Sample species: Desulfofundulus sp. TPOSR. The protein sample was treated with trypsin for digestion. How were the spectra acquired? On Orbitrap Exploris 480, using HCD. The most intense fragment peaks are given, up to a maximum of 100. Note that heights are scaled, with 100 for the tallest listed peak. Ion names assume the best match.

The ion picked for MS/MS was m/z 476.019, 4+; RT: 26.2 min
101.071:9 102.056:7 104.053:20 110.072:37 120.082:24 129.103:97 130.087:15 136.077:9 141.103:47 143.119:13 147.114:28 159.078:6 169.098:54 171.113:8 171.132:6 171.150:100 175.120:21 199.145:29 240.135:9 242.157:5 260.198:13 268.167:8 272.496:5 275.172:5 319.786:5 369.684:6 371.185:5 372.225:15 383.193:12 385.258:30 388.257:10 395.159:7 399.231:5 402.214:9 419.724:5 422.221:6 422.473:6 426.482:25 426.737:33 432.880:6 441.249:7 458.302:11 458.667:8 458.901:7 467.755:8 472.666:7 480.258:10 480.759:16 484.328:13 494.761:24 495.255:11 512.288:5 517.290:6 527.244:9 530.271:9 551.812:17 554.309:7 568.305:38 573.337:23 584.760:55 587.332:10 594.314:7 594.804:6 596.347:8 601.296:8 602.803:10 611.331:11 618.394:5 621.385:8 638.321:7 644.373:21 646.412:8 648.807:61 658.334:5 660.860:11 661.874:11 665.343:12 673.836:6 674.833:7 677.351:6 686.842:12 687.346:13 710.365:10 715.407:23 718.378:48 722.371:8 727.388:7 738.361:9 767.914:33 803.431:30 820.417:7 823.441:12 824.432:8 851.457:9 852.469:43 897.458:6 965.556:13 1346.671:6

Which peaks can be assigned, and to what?
y1+ 147.114 | y2+ 260.198 | y4+ 388.257 | y6+ 573.337 | y7+ 644.373 | y8+ 715.407 | y9+ 852.469 | y9++ 426.737 | y10+ 965.556 | y11++ 551.812 | y12++ 587.332 | y13++ 660.860 | y14++ 718.378 | y15++ 767.914 | y16++ 803.431 | y17+++ 568.305 | y17++++ 426.482 | b2+ 199.145 | y1-H2O+ 129.103 | y1-NH3+ 130.087 | a2+ 171.150 | internal VPA 268.167 | internal PAVD 383.193 | internal PAVDFA 601.296 | Imm-Q 101.071 | Imm-H 110.072 | Imm-F 120.082

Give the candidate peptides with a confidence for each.
VVPAVDFAHLHAAGQGALK
Certainty: 99%